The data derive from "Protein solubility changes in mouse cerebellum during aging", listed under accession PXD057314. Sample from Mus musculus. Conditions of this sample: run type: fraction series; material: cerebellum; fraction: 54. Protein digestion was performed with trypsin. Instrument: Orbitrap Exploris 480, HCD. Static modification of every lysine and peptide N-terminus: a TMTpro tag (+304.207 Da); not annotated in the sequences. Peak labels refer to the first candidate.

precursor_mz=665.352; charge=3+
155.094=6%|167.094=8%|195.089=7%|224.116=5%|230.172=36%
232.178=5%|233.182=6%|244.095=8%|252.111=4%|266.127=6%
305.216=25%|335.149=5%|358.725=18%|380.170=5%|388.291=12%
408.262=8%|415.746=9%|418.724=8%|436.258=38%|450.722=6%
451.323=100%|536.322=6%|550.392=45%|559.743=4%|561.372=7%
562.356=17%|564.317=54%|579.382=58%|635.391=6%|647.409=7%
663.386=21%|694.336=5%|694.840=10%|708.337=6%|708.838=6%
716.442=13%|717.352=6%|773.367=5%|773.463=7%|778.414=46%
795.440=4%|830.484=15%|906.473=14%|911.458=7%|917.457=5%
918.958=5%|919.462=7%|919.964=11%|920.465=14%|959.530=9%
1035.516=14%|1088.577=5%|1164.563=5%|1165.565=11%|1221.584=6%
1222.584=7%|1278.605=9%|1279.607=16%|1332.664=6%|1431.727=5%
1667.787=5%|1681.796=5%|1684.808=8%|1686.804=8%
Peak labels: [(451.323, "y1"), (579.382, "y2"), (716.442, "y3"), (358.725, "y3(2+)"), (773.463, "y4"), (830.484, "y5"), (415.746, "y5(2+)"), (959.530, "y6"), (1088.577, "y7"), (436.258, "b1"), (564.317, "b2"), (663.386, "b3"), (778.414, "b4"), (906.473, "b5"), (1035.516, "b6"), (1164.563, "b7"), (1221.584, "b8"), (1278.605, "b9"), (708.337, "b10(2+)"), (561.372, "y2-H2O"), (562.356, "y2-NH3"), (408.262, "a1"), (536.322, "a2"), (635.391, "a3"), (167.094, "int. GH-CO"), (195.089, "int. GH"), (244.095, "int. DQ"), (252.111, "int. GGH"), (266.127, "int. HQ"), (380.170, "int. GGHQ"), (305.216, "tag ion"), (708.838, "b10(2+)+i"), (1222.584, "b8+i")]
Ranked matches:
1) MQVDQEEGGHQK, probability 99%
Mods: only the fixed ones
Monoisotopic mass: 1993.0184 Da
Cleavages seen: 11 of 11
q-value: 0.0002
Protein: Heat shock 70 kDa protein 4L (Hspa4l, P48722)
Position in protein: 528-539
Species: Mus musculus